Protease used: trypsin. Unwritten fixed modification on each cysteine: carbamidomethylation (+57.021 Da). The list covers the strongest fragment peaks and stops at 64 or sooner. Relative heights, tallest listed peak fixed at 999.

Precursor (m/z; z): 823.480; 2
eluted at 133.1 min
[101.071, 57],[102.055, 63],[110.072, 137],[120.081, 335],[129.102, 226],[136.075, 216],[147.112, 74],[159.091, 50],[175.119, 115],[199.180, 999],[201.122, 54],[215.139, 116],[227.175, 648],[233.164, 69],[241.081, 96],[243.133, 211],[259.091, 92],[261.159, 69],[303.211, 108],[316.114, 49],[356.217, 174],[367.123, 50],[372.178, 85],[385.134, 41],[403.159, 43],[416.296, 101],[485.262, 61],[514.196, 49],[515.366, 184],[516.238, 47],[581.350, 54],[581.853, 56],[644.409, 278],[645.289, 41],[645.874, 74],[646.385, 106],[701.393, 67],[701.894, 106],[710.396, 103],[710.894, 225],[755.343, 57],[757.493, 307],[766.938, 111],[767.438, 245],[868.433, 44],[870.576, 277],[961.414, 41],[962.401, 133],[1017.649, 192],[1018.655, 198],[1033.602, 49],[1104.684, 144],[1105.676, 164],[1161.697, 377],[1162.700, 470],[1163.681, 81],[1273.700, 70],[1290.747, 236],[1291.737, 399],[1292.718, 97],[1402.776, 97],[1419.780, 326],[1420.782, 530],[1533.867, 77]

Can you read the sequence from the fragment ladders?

The 2+ precursor at m/z 823.480 corresponds to a neutral mass of 1644.945 Da.

Start at 19.018 (water plus a proton) and follow the y series from the C-terminus:
y1 147.112: +128.094 = K
y2 303.211: +156.099 = R
y3 416.296: +113.085 = L/I
y4 515.366: +99.070 = V
y5 644.409: +129.043 = E
y6 757.493: +113.084 = L/I
y7 870.576: +113.083 = L/I
y8 1017.649: +147.073 = F
y9 1104.684: +87.035 = S
y10 1161.697: +57.013 = G
y11 1290.747: +129.050 = E
y12 1419.780: +129.033 = E
MH+ minus the last y ion: 226.17 = possibly L/I + L/I

The b-ion series, read from the N-terminus, with a start of 1.007 (one proton):
b2 227.175: +226.168 = possibly L/I + L/I
b3 356.217: +129.042 = E
b4 485.262: +129.045 = E

Sequence with mass gaps: [gap 226.168]EEGSFLLEVLRK. Any L could be I.

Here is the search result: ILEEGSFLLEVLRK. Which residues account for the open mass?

226.168 Da is IL, whose residues add up to 226.168.
The whole peptide comes to 1644.945 Da, against 1644.945 measured.

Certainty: high, 99%
Peak identities:
| m/z | ion |
|---|---|
| 147.11 | y1 |
| 303.21 | y2 |
| 416.30 | y3 |
| 515.37 | y4 |
| 644.41 | y5 |
| 757.49 | y6 |
| 870.58 | y7 |
| 1017.65 | y8 |
| 1104.68 | y9 |
| 1161.70 | y10 |
| 581.35 | y10^2 |
| 1290.75 | y11 |
| 645.87 | y11^2 |
| 1419.78 | y12 |
| 710.40 | y12^2 |
| 766.94 | y13^2 |
| 227.18 | b2 |
| 356.22 | b3 |
| 485.26 | b4 |
| 129.10 | y1-H2O |
| 701.39 | y12-H2O^2 |
| 199.18 | a2 |
| 215.14 | int(LE-CO) |
| 233.16 | int(FL-CO) |
| 241.08 | int(EE-H2O) |
| 243.13 | int(LE) |
| 259.09 | int(EE) |
| 261.16 | int(FL) |
| 316.11 | int(EEG) |
| 372.18 | int(LEE) |
| 102.06 | imm E |
| 120.08 | imm F |
| 581.85 | y10^2+i |
| 701.89 | y12-H2O^2+i |
| 1018.66 | y8+i |
| 1162.70 | y10+i |
| 1420.78 | y12+i |